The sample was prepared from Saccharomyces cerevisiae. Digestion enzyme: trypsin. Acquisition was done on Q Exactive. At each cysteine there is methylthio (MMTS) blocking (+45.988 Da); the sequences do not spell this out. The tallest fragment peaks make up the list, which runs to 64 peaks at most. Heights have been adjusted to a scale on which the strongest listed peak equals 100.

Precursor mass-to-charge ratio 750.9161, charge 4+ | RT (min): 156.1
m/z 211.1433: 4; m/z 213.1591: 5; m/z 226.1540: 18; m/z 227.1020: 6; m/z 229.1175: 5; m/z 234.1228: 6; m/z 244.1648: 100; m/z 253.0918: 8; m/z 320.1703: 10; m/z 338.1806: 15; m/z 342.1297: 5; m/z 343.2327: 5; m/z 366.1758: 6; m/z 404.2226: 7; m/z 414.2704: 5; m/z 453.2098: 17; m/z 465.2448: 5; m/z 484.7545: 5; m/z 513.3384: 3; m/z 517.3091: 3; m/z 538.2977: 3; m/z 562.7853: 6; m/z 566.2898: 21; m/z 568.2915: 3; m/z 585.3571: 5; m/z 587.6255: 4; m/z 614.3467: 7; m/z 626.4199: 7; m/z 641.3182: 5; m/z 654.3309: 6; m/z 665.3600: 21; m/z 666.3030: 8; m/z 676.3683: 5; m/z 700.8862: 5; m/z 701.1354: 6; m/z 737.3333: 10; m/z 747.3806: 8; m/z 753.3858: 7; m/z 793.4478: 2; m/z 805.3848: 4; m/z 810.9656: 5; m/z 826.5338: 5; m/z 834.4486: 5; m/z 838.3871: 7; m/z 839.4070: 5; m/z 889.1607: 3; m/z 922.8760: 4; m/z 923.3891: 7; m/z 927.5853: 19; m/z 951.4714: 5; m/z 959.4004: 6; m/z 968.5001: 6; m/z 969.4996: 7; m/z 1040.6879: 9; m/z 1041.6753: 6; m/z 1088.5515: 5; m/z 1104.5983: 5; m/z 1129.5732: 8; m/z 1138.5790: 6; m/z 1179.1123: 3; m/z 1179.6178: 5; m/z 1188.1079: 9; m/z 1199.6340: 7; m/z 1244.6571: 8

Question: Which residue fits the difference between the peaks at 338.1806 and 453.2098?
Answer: A gap of 115.0292 fits aspartate (D), residue mass 115.0269.

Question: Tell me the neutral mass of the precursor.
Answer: 2999.635 Da, i.e. (m/z − 1.00728) × 4.

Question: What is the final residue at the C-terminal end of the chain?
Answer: Lysine (K)

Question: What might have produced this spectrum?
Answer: SLHDIVKPEDFVLNSEHLTTVLVAVPK, probability 0.99

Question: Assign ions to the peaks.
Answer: {"y2": 244.1648, "y3": 343.2327, "y4": 414.2704, "y5": 513.3384, "y6": 626.4199, "y8": 826.5338, "y9": 927.5853, "y15^2": 810.9656, "y20^2": 1104.5983, "y25^4": 700.8862, "b3": 338.1806, "b4": 453.2098, "b5": 566.2898, "b6": 665.3600, "b7": 793.4478, "b11^2": 641.3182, "b17^3": 654.3309, "b20^2": 1138.5790, "b21^2": 1188.1079, "b22^2": 1244.6571, "y2-H2O": 226.1540, "b3-H2O": 320.1703, "b20-H2O^2": 1129.5732, "b21-H2O^2": 1179.1123, "a5": 538.2977, "internal IV": 213.1591, "internal PE": 227.1020, "internal DI": 229.1175, "internal HD": 253.0918, "internal PED": 342.1297, "internal LHD": 366.1758, "internal HDIV": 465.2448, "y25^4 iso1": 701.1354, "b21-H2O^2 iso1": 1179.6178}